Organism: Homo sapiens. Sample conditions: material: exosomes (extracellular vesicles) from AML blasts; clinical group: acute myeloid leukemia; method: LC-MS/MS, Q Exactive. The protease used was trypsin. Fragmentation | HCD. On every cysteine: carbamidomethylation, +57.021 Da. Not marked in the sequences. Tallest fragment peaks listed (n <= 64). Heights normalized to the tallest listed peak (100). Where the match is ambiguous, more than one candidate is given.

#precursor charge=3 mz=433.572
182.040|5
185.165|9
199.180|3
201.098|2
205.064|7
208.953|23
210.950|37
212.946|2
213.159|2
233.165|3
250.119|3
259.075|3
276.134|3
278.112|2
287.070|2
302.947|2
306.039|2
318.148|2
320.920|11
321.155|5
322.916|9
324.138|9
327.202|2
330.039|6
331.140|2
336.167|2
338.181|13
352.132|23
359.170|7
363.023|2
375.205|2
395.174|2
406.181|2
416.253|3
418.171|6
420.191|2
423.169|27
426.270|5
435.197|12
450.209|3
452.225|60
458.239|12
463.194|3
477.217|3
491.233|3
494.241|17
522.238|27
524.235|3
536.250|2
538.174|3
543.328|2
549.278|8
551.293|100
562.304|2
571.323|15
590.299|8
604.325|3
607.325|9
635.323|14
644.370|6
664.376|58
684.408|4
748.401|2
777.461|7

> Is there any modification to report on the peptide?
Yes; oxidation on M1.

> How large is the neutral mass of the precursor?
Subtract 1.00728 from the m/z and multiply the result by 3: 1297.694 Da.

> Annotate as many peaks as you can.
y(2) +YR = 338.181 | y(3) +N = 452.225 | y(4) +V = 551.293 | y(5) +L = 664.376 | y(6) +L = 777.461 | b(2) +M(+15.99)G = 205.064 | b(3) +F = 352.132 | b(4) +A = 423.169 | b(5) +V = 522.238 | b(6) +L = 635.323 | b(7) +L = 748.401 | y(2)-NH3 = 321.155 | y(3)-NH3 = 435.197 | b(4)-CH4SO = 359.170 | b(5)-CH4SO = 458.239 | b(6)-CH4SO = 571.323 | b(7)-CH4SO = 684.408 | a(3) = 324.138 | a(4) = 395.174 | a(5) = 494.241 | a(6) = 607.325 | internal VL-CO = 185.165 | internal VL = 213.159 | internal NY-CO = 250.119 | internal GFA = 276.134 | internal NY = 278.112 | internal LVN = 327.202 | internal GFAV = 375.205

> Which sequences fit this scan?
M(+15.99)GFAVLLVNYR (confidence 0.99)